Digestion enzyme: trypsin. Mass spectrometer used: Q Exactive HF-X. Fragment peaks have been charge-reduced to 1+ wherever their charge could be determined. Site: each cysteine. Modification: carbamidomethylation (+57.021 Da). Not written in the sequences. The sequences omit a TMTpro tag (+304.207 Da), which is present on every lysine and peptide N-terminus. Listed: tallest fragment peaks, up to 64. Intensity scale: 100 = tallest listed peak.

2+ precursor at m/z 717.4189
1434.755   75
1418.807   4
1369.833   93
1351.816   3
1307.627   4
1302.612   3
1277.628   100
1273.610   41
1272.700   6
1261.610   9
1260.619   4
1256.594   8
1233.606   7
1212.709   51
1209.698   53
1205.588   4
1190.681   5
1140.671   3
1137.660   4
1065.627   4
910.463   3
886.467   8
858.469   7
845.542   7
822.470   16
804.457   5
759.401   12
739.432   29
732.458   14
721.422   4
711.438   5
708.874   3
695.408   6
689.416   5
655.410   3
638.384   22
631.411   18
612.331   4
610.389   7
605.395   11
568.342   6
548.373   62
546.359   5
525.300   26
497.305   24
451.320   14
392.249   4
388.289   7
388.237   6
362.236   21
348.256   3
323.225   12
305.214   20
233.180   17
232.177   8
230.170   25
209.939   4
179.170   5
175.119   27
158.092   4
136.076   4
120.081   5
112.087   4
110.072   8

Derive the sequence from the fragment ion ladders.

Precursor at m/z 717.4189 and 2+, hence neutral mass 1432.823 Da.

Series: y; read from: C-terminus; start: water plus a proton (19.018):
y1 451.320: +432.302 = K(+304.21)
y2 548.373: +97.053 = P
y3 695.408: +147.035 = M(+15.99)
Step from the last y ion to MH+: 738.42 = a stretch of undetermined residues

Take a proton (1.007) as the start and read the b series from the N-terminus:
b1 362.236: +361.229 = G with the terminal +304.21
b2 525.300: +163.064 = Y
b3 638.384: +113.084 = L/I
b4 739.432: +101.048 = T
b5 886.467: +147.035 = M(+15.99)
From the last b ion to the whole peptide (MH+ - H2O): 529.35 = a mass that would fit K(+304.21) + P

Match = GYLTM(+15.99)PK, mass (calc.) = 1432.825 Da. The ladders do not distinguish L from I.

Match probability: 99%
Fragment annotation: 136.076: immonium Y, 305.214: tag ion, 362.236: b1, 451.320: y1, 497.305: a2, 525.300: b2, 548.373: y2, 610.389: a3, 631.411: y3-CH4SO, 638.384: b3, 695.408: y3, 711.438: a4, 721.422: b4-H2O, 732.458: y4-CH4SO, 739.432: b4, 822.470: b5-CH4SO, 845.542: y5-CH4SO, 858.469: a5, 886.467: b5